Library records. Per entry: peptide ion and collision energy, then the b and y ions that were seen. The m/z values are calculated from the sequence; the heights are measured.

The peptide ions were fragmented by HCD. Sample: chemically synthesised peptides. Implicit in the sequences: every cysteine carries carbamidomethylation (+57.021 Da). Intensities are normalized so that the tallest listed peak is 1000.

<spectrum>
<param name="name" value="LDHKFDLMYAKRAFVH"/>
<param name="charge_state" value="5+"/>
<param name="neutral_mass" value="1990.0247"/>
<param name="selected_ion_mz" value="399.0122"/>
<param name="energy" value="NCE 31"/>
<Mz>156.077 183.592 229.118 252.794 255.145 276.833 315.180 321.174 331.187 366.177 374.867 378.687 379.227 402.214 412.562 414.746 435.229 494.272 496.277 500.750 542.626 561.797 588.312 618.340 629.352 641.341 675.853 749.387 756.367 757.447 828.484 869.452 991.547</Mz>
<RelativeIntensity>1000 3 63 7 64 12 11 19 55 27 29 105 86 12 15 314 73 25 511 7 15 207 9 40 24 29 18 10 62 21 44 21 21</RelativeIntensity>
<annotation>"y1+" "b3++" "b2+" "b6+++" "y2+" "y7+++" "y5++" "b5++" "y8+++" "b3+" "y9+++" "b6++" "y6++" "y3+" "y10+++" "y7++" "b7++" "b4+" "y8++" "b8++" "y13+++" "y9++" "y14+++" "y10++" "y5+" "b5+" "y11++" "y12++" "b6+" "y6+" "y7+" "b7+" "y8+"</annotation>
</spectrum>

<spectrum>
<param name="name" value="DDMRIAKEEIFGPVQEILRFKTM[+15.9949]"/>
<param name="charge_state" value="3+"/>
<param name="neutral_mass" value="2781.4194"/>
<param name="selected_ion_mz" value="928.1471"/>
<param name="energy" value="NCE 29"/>
<Mz>166.053 267.101 542.264 544.756 601.298 674.832 689.382 698.365 702.324 703.343 717.892 791.427 801.403 811.449 830.419 865.433 924.534 929.954 986.496 1053.576 1121.089 1181.635 1194.623 1258.670 1348.657 1434.777</Mz>
<RelativeIntensity>375 656 168 203 276 299 1000 405 333 322 672 532 310 236 255 385 342 323 234 392 307 422 268 284 298 221</RelativeIntensity>
<annotation>"y1+" "y2+" "y4+" "b9++" "b10++" "b11++" "y11++" "y5+" "b6+" "b12++" "y12++" "y13++" "b14++" "y6+" "b7+" "b15++" "y7+" "b16++" "b17++" "y8+" "b19++" "y9+" "b20++" "b21++" "b11+" "y12+"</annotation>
</spectrum>

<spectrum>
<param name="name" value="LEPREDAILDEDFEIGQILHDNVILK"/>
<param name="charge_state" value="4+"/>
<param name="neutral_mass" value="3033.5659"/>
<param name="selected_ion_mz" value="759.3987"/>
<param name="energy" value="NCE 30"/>
<Mz>147.113 243.134 260.197 373.281 406.201 462.743 476.285 576.798 586.392 625.367 681.909 698.833 701.419 740.357 746.430 811.394 819.964 838.478 877.478 924.479 931.487 941.999 951.562 974.501 999.513 1037.563 1056.055 1064.646 1152.589 1249.726 1362.810 1396.659</Mz>
<RelativeIntensity>243 402 266 101 107 76 38 33 70 290 311 22 104 151 233 782 313 209 373 1000 287 188 219 70 479 133 230 73 103 184 78 44</RelativeIntensity>
<annotation>"y1+" "b2+" "y2+" "y3+" "b7++" "b8++" "y8++" "b10++" "y5+" "y11++" "y12++" "b12++" "y6+" "b6+" "y13++" "b7+" "y14++" "y7+" "y15++" "b8+" "y24+++" "y16++" "y8+" "y25+++" "y17++" "b9+" "y18++" "y9+" "b10+" "y11+" "y12+" "b12+"</annotation>
</spectrum>

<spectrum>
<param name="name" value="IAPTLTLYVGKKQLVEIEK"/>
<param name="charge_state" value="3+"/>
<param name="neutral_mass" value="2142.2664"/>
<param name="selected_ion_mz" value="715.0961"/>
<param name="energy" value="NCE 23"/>
<Mz>147.113 185.128 276.155 389.239 493.798 496.313 557.845 586.356 617.350 635.890 717.422 773.964 824.488 858.493 881.030 931.554 980.080 1015.598</Mz>
<RelativeIntensity>75 387 16 21 15 15 18 36 23 19 75 60 193 56 130 133 1000 105</RelativeIntensity>
<annotation>"y1+" "b2+" "y2+" "y3+" "y8++" "b5+" "y9++" "y10++" "y5+" "y11++" "y12++" "y13++" "y14++" "y7+" "y15++" "y16++" "y17++" "y18++"</annotation>
</spectrum>

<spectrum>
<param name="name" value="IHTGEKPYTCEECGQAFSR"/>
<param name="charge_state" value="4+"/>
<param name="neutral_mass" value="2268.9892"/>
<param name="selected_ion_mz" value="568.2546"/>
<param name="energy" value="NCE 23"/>
<Mz>175.119 205.113 240.632 251.150 262.151 304.661 333.172 333.682 352.198 396.522 409.219 413.187 439.536 463.740 477.709 480.257 482.550 514.264 535.894 538.262 554.901 594.279 597.587 608.315 621.266 658.801 665.337 719.642 723.322 803.337 825.367 831.848 895.877 926.473 931.396 1027.521</Mz>
<RelativeIntensity>26 33 76 108 144 51 42 29 23 6 583 91 30 35 6 1000 128 36 44 44 65 145 56 180 88 364 325 8 744 396 112 207 174 8 51 8</RelativeIntensity>
<annotation>"y1+" "y3++" "y4++" "b2+" "y2+" "y5++" "y6++" "b6++" "b3+" "b10+++" "y3+" "y7++" "b11+++" "b8++" "y8++" "y4+" "b12+++" "b9++" "b13+++" "b5+" "b14+++" "b10++" "b15+++" "y5+" "y15+++" "b11++" "y6+" "y18+++" "b12++" "b13++" "y7+" "b14++" "b15++" "b8+" "y15++" "b9+"</annotation>
</spectrum>

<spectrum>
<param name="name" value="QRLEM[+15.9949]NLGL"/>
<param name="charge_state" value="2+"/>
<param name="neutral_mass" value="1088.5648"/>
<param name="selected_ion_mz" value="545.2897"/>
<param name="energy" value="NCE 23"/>
<Mz>132.102 189.123 285.167 302.207 337.668 394.690 398.251 416.250 451.232 479.742 527.294 563.286 674.329 692.328 788.372 805.412 901.456 958.477</Mz>
<RelativeIntensity>193 736 74 138 22 850 41 52 932 658 118 47 192 16 1000 40 868 359</RelativeIntensity>
<annotation>"y1+" "y2+" "b2+" "y3+" "b5++" "b6++" "b3+" "y4+" "b7++" "b8++" "b4+" "y5+" "b5+" "y6+" "b6+" "y7+" "b7+" "b8+"</annotation>
</spectrum>

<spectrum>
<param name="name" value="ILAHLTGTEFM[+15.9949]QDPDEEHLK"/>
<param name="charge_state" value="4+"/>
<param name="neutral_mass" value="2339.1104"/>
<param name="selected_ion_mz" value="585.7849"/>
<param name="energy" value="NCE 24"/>
<Mz>147.113 199.132 227.175 260.197 274.681 298.213 325.205 328.174 353.716 397.256 404.240 419.852 434.214 435.271 468.761 468.875 491.727 511.889 526.298 542.295 545.572 548.355 555.757 615.813 629.274 635.956 649.403 655.341 679.842 681.642 694.314 702.809 705.321 706.425 732.009 737.356 743.016 767.330 770.368 807.472 817.854 846.365 867.421 896.888 936.515 953.430 982.448 1021.960 1083.583 1110.506 1230.619 1257.542</Mz>
<RelativeIntensity>50 9 206 44 16 7 35 37 7 45 33 41 944 89 153 263 115 10 43 170 19 61 130 109 369 9 88 94 19 55 44 484 431 57 18 238 449 109 80 133 26 95 1000 90 258 67 179 8 68 108 12 13</RelativeIntensity>
<annotation>"y1+" "y3++" "b2+" "y2+" "b5++" "b3+" "b6++" "y5++" "b7++" "y3+" "b8++" "y10+++" "y7++" "b4+" "b9++" "y11+++" "y8++" "y12+++" "y4+" "b10++" "y13+++" "b5+" "y9++" "b11++" "y10++" "y16+++" "b6+" "y5+" "b12++" "y17+++" "b18+++" "y11++" "y18+++" "b7+" "b19+++" "b13++" "y19+++" "y12++" "y6+" "b8+" "y13++" "y14++" "y7+" "y15++" "b9+" "y16++" "y8+" "y17++" "b10+" "y9+" "b11+" "y10+"</annotation>
</spectrum>

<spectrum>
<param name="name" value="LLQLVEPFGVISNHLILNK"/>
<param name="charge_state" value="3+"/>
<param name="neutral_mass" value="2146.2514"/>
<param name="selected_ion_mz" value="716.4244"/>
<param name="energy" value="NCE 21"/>
<Mz>227.175 261.156 355.234 374.240 468.318 567.386 696.429 726.422 790.943 840.478 897.020 961.049</Mz>
<RelativeIntensity>311 97 548 67 236 169 76 639 786 1000 839 581</RelativeIntensity>
<annotation>"b2+" "y2+" "b3+" "y3+" "b4+" "b5+" "b6+" "y13++" "y14++" "y15++" "y16++" "y17++"</annotation>
</spectrum>

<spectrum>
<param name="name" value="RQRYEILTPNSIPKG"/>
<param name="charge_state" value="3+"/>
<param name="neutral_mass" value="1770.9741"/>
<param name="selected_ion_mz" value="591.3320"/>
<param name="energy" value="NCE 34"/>
<Mz>204.134 301.187 367.191 423.733 480.275 530.799 636.346 666.364 679.862 712.399 736.404</Mz>
<RelativeIntensity>190 595 44 19 52 235 287 314 1000 20 370</RelativeIntensity>
<annotation>"y2+" "y3+" "b5++" "b6++" "b7++" "b8++" "b10++" "y12++" "b11++" "y7+" "b12++"</annotation>
</spectrum>

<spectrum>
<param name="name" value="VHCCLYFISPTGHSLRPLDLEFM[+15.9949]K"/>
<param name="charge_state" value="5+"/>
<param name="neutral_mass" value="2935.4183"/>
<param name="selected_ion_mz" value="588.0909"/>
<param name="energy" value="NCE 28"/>
<Mz>147.113 237.135 279.102 294.148 335.644 397.165 417.175 441.217 490.710 553.956 557.196 586.307 615.317 653.012 670.280 682.866 683.343 702.035 751.395 756.389 779.906 830.430 833.343 878.956 922.472 979.014 980.412</Mz>
<RelativeIntensity>67 45 27 28 58 35 70 47 28 35 309 755 1000 276 512 50 73 412 68 82 73 67 231 293 406 89 93</RelativeIntensity>
<annotation>"y1+" "b2+" "b4++" "y2+" "b5++" "b3+" "b6++" "y3+" "b7++" "y14+++" "b4+" "y15+++" "y16+++" "y17+++" "b5+" "y11++" "y5+" "y18+++" "y12++" "y19+++" "y13++" "y14++" "b6+" "y15++" "y16++" "y17++" "b7+"</annotation>
</spectrum>